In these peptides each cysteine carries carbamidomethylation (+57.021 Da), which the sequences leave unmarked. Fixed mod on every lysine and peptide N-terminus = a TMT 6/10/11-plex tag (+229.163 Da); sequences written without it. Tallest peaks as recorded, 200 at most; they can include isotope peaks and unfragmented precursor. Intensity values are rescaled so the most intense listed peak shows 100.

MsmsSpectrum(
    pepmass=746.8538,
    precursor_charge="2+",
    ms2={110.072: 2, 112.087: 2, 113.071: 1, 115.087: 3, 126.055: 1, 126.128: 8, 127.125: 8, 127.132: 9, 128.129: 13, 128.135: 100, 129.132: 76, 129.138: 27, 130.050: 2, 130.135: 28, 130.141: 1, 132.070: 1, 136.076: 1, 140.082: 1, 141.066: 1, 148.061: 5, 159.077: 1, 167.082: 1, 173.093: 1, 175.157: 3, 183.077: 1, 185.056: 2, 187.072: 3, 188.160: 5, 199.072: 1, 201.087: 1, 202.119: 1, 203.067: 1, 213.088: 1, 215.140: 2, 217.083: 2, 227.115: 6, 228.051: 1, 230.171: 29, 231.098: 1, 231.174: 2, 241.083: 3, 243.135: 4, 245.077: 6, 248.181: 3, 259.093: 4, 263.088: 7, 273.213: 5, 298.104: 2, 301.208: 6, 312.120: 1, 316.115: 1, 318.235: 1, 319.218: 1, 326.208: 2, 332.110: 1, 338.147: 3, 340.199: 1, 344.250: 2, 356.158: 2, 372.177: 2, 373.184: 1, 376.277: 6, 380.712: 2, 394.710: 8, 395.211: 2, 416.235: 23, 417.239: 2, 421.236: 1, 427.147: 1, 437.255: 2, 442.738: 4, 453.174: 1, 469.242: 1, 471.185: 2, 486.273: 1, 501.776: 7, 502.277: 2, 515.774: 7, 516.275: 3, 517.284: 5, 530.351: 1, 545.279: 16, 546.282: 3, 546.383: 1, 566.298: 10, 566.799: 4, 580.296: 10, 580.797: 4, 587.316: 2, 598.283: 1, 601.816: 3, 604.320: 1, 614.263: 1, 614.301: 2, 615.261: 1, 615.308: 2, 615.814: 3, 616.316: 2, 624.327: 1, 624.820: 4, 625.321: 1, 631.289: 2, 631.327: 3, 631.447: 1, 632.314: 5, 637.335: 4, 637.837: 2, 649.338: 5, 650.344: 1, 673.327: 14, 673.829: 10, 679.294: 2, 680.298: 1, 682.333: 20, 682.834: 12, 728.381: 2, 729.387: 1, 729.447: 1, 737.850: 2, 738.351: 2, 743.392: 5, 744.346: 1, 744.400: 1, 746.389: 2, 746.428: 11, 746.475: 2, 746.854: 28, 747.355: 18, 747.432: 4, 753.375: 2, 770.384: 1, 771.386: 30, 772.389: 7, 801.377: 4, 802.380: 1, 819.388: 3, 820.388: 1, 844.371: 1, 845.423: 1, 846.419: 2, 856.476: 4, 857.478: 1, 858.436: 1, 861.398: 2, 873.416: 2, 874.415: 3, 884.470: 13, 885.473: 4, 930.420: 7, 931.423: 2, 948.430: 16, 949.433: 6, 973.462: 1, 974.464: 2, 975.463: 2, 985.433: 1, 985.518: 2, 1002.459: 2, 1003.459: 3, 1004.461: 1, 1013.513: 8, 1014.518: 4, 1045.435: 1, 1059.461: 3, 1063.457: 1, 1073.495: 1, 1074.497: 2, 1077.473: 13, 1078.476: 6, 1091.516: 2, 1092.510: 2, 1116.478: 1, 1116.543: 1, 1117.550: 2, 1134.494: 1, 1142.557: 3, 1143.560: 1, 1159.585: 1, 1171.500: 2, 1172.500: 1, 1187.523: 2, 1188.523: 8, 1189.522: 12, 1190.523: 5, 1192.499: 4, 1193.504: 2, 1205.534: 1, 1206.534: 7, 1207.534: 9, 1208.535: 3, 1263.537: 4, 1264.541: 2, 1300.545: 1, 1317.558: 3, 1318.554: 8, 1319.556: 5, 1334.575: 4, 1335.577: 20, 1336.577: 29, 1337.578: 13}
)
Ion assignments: 112.087 Imm-R-17; 126.128 reporter; 127.125 reporter; 127.132 reporter; 128.129 reporter; 128.135 reporter; 129.132 reporter; 129.138 reporter; 130.135 reporter; 130.141 reporter; 230.171 whole tag; 231.174 whole tag M+1; 298.104 int(EQ[Deamidated]G-18); 316.115 int(EQ[Deamidated]G); 416.235 b2; 417.239 b2 M+1; 517.284 a3; 545.279 b3; 546.282 b3 M+1; 737.850 precursor-18^2; 738.351 precursor-18^2 M+1; 746.854 precursor^2; 747.355 precursor^2 M+1; 930.420 y8-18; 931.423 y8-18 M+1; 948.430 y8; 949.433 y8 M+1; 1059.461 y9-18; 1077.473 y9; 1078.476 y9 M+1
Likeliest peptide: GEQ[Deamidated]GIESQ[Deamidated]EER [secure, 99%]
PTMs: deamidation on Q3 and deamidation on Q8
Molecular formula: C57[13C]4H98N15[15N]O27
Theoretical neutral mass: 1491.6892 Da
Error: +2.6 ppm
Protein match: Serine/threonine-protein kinase 40 (Stk40, Q7TNL3)
Position in protein: 74-84
Residues whose order the peaks leave open: G1-E2, G4-R11

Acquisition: Species: Mus musculus. Sample conditions: strain: C57BL/6J; material: pancreatic islets.